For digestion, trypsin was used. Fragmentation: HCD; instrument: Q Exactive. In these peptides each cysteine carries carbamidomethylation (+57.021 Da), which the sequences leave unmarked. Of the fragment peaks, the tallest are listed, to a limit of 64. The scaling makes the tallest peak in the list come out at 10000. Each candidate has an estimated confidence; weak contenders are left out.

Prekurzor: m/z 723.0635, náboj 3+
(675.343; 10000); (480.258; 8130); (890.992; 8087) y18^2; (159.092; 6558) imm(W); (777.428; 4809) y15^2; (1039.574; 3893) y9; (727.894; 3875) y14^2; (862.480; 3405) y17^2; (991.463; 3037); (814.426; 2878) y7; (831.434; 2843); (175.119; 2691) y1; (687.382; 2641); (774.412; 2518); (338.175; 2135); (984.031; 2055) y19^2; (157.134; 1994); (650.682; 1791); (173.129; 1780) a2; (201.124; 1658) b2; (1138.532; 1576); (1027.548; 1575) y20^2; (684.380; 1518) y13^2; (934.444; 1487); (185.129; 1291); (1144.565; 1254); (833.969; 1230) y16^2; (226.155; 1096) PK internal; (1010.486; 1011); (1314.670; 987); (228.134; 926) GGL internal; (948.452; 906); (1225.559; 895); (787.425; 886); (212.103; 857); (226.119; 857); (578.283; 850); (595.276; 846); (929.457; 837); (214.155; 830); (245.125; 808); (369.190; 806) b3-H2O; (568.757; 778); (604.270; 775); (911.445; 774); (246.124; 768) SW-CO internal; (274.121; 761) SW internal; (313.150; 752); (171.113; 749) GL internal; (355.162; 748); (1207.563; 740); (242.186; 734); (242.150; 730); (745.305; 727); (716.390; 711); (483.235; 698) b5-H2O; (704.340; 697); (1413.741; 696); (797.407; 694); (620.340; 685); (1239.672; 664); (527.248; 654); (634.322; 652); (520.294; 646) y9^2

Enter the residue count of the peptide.
Length: 21 residues.

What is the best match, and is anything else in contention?
LSWGGLVSGASLPKPSPVMQR
Confidence: 0.99
Other possibilities: none

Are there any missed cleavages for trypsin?
Missed sites: 0.

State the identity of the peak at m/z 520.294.
m/z: 520.294 | Ion: y9^2 | Description: the last 9 residues (PKPSPVMQR), charge 2+

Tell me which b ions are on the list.
b2.